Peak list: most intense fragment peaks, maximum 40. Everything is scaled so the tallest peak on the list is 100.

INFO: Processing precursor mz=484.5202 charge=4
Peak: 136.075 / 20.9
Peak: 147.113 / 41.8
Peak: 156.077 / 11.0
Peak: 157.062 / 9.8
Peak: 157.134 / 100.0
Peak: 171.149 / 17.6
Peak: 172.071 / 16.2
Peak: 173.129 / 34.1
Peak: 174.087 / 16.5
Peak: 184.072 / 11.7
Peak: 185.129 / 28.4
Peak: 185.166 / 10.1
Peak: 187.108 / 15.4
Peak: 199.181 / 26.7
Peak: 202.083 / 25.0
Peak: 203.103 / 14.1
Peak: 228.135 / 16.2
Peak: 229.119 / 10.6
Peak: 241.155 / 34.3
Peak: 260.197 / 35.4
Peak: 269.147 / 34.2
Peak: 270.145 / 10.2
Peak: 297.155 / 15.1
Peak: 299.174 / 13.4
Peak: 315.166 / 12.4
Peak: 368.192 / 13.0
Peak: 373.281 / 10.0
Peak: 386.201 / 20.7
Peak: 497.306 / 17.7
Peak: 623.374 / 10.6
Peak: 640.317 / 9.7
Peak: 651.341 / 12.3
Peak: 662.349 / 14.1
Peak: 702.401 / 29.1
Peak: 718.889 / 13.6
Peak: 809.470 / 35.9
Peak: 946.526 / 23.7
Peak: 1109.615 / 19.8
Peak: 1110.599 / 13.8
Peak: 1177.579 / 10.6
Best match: ALNSIIDVYHK(+58.01)YSLIK - likely
Measured neutral mass: 1934.052 Da
Matched peaks:
Peak: 136.075 / 20.9 imm(Y)
Peak: 147.113 / 41.8 y(1)
Peak: 156.077 / 11.0 unassigned
Peak: 157.062 / 9.8 unassigned
Peak: 157.134 / 100.0 a(2)
Peak: 171.149 / 17.6 unassigned
Peak: 172.071 / 16.2 unassigned
Peak: 173.129 / 34.1 unassigned
Peak: 174.087 / 16.5 internal NS-CO
Peak: 184.072 / 11.7 internal NS-H2O
Peak: 185.129 / 28.4 b(2)
Peak: 185.166 / 10.1 unassigned
Peak: 187.108 / 15.4 unassigned
Peak: 199.181 / 26.7 unassigned
Peak: 202.083 / 25.0 internal NS
Peak: 203.103 / 14.1 unassigned
Peak: 228.135 / 16.2 internal LN
Peak: 229.119 / 10.6 internal ID
Peak: 241.155 / 34.3 unassigned
Peak: 260.197 / 35.4 y(2)
Peak: 269.147 / 34.2 unassigned
Peak: 270.145 / 10.2 unassigned
Peak: 297.155 / 15.1 internal LNS-H2O
Peak: 299.174 / 13.4 b(3)
Peak: 315.166 / 12.4 internal LNS
Peak: 368.192 / 13.0 b(4)-H2O
Peak: 373.281 / 10.0 y(3)
Peak: 386.201 / 20.7 b(4)
Peak: 497.306 / 17.7 unassigned
Peak: 623.374 / 10.6 y(5)
Peak: 640.317 / 9.7 unassigned
Peak: 651.341 / 12.3 unassigned
Peak: 662.349 / 14.1 y(10)²⁺
Peak: 702.401 / 29.1 unassigned
Peak: 718.889 / 13.6 y(11)²⁺
Peak: 809.470 / 35.9 y(6)
Peak: 946.526 / 23.7 y(7)
Peak: 1109.615 / 19.8 y(8)
Peak: 1110.599 / 13.8 unassigned
Peak: 1177.579 / 10.6 unassigned

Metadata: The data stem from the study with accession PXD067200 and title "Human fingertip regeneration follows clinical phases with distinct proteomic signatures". This one is from Homo sapiens. Sample details: material: wound fluid; clinical group: fingertip amputation wound; treatment: silicone finger cap. Digest: trypsin. These spectra were measured on Q Exactive HF.